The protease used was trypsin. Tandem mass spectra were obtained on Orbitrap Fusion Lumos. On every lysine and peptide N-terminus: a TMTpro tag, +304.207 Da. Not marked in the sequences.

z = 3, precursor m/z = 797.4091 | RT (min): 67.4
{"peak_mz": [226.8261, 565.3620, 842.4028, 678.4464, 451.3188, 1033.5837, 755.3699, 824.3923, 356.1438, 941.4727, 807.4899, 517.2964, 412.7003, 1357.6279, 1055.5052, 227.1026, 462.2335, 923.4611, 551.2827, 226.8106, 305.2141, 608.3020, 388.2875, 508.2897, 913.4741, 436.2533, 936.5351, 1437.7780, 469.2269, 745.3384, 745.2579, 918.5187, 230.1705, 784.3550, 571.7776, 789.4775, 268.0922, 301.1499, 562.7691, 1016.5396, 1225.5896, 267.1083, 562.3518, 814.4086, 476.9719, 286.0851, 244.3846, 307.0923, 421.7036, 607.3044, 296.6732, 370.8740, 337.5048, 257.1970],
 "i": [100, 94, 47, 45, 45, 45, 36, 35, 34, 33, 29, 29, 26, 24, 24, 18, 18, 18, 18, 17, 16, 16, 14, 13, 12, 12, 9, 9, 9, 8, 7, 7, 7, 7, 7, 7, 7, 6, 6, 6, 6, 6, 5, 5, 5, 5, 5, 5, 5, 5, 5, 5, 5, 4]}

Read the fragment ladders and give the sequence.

With m/z 797.4091 and charge 3+, the precursor has a neutral mass of 2389.205 Da.

y ions, from the C-terminus, starting at water plus a proton (19.018):
y1 451.3188: +432.3010 = K(+304.21)
y2 565.3620: +114.0432 = N
y3 678.4464: +113.0844 = L/I
y4 807.4899: +129.0435 = E
y5 936.5351: +129.0452 = E
y6 1033.5837: +97.0486 = P
From the final y ion to the whole peptide (MH+): 1356.63 = a gap, left open

b ions read from the N-terminal end; the starting point is a proton (1.007):
b1 436.2533: +435.2460 = M with the terminal +304.21
b2 551.2827: +115.0294 = maybe D
b3 608.3020: +57.0193 = G
b4 755.3699: +147.0679 = F
b5 842.4028: +87.0329 = S
b6 941.4727: +99.0699 = V
b7 1055.5052: +114.0325 = N
b ion 1357.6279: +302.1227 = a gap, left open

These singly charged ions give only part of the sequence: M{115.0294}GFSVN{302.1227}PEELNK. Leu and Ile weigh the same, so both are written L.

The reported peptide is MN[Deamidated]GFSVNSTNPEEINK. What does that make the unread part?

115.0294: N[Deamidated], 115.027 by calculation
302.1227: STN, 302.123 by calculation
Total: 2389.208 Da calculated, 2389.205 Da from the precursor.

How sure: 99%
Annotation: 565.3620 is y2; 842.4028 is b5; 678.4464 is y3; 451.3188 is y1; 1033.5837 is y6; 755.3699 is b4; 824.3923 is b5-18; 356.1438 is internal PEE; 941.4727 is b6; 807.4899 is y4; 517.2964 is y6^2+; 1357.6279 is b10; 1055.5052 is b7; 227.1026 is internal PE; 923.4611 is b6-18; 551.2827 is b2; 305.2141 is cleaved tag; 608.3020 is b3; 508.2897 is y6-18^2+; 913.4741 is a6; 436.2533 is b1; 936.5351 is y5; 469.2269 is internal PEEI; 918.5187 is y5-18; 789.4775 is y4-18; 301.1499 is internal SVN; 1225.5896 is b9-18; 814.4086 is a5